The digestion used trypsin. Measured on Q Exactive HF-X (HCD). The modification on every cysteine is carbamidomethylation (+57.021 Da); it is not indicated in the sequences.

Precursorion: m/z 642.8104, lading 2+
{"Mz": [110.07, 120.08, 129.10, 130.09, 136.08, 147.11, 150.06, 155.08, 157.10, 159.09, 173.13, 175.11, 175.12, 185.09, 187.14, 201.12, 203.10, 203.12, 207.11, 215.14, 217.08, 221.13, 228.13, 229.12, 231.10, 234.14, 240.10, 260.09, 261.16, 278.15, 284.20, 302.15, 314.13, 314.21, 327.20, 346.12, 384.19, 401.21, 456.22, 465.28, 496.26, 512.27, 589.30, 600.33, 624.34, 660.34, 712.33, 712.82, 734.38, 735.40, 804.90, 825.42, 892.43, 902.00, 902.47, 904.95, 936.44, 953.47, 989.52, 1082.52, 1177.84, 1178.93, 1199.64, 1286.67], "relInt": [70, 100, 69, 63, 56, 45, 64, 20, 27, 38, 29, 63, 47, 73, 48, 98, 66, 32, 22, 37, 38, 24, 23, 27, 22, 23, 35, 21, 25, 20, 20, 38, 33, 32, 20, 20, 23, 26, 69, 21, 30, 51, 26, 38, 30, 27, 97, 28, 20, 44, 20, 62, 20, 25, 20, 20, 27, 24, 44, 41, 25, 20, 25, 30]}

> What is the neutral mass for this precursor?
The value is 1283.606 Da, the product of (m/z − 1.00728) and 2.

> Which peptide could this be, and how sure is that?
TTEQLSEAFMK
Chance of being right: 99%

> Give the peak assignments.
ion	m/z
imm(F)	120.08
y1-H2O	129.10
y1-NH3	130.09
y1	147.11
a2	175.11
b2-H2O	185.09
b2	203.10
y2	278.15
b3-H2O	314.13
y4	496.26
y6	712.33
y7	825.42
y8-NH3	936.44
y8	953.47
y9	1082.52